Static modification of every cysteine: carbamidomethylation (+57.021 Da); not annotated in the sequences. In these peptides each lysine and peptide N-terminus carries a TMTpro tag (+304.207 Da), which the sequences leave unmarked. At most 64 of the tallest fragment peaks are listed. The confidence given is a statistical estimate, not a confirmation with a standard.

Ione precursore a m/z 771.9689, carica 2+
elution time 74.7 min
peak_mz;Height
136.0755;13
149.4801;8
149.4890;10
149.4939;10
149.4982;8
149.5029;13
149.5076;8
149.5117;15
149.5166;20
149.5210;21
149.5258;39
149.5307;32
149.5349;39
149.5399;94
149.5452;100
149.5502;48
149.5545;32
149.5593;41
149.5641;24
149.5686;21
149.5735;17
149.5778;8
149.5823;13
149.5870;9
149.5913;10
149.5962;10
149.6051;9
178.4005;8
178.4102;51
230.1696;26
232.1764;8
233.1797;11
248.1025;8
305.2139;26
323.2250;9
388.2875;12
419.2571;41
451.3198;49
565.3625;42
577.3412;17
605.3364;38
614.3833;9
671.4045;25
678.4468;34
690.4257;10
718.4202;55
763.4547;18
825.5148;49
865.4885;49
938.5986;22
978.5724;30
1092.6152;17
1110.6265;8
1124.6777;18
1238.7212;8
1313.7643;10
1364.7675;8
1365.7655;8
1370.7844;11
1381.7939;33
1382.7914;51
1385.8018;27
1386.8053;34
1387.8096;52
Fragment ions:
305.2139: whole tag
419.2571: b1
451.3198: y1
565.3625: y2
577.3412: a2
605.3364: b2
678.4468: y3
690.4257: a3
718.4202: b3
763.4547: prec-NH3²⁺
825.5148: y4
865.4885: b4
938.5986: y5
978.5724: b5
1092.6152: b6
1124.6777: y6
Hits:
1. NWLFLNK (confidence 0.99)
Molecular formula: C62[13C]14H117N13[15N]4O16
Calculated monoisotopic mass: 1541.9215 Da
Precursor mass error: +1.1 ppm
Protein: Ubiquitin carboxyl-terminal hydrolase 32 (USP32, Q8NFA0)
Organism: Homo sapiens
Neutral mass: 1541.923 Da

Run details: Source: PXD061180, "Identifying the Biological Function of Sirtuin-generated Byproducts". Material from Homo sapiens was analysed. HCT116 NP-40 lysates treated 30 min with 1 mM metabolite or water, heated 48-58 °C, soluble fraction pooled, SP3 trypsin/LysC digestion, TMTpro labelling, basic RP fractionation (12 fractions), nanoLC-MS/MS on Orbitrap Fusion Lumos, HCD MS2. Conditions of this sample: strain: HCT116; material: cell lysate; extract: soluble fraction after 48-58 °C heat gradient; multiplexed treatments: water control, O-acetyl-ADP-ribose, ADP-ribose, nicotinamide, NAD, AMP (1 mM each). The proteins had been digested by trypsin. Fragmentation: HCD; instrument: Orbitrap Fusion Lumos.